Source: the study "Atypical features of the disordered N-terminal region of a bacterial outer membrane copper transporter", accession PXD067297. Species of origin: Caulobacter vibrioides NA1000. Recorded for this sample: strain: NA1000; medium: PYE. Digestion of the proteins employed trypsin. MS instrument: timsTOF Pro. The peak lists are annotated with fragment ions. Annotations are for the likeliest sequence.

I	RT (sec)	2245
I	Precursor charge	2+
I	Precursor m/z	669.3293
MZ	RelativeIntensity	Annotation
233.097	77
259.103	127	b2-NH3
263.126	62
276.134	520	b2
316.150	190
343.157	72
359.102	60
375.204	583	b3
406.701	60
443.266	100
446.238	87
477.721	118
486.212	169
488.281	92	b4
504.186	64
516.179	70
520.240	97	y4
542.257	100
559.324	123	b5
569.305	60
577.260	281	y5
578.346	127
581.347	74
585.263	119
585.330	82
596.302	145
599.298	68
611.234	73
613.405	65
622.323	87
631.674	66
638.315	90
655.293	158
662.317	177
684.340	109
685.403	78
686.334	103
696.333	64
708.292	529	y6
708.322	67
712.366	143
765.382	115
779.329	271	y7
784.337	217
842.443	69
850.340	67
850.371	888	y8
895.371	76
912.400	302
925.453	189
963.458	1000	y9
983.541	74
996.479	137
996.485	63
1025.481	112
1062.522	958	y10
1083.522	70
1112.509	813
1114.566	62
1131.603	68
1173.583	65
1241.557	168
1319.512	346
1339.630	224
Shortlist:
1. FQVLAAMGETDR 99%
Modifications: none
Formula: C57H92N16O19S
Calculated mass: 1336.6445 Da
Precursor error: -0.4 ppm
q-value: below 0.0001
Protein match: Magnesium transporter MgtE (CCNA_02256, A0A0H3CA80)
Neutral mass: 1336.644 Da
Order not shown by the fragments: F1-Q2, E9-R12
Apparently also in the isolation window: DPLC[Carbamidomethyl]VVQLSAGDGDAHVVR [z=3] - y5 581.347, b6 684.340, y9 925.453, y10 996.485, y11 1083.522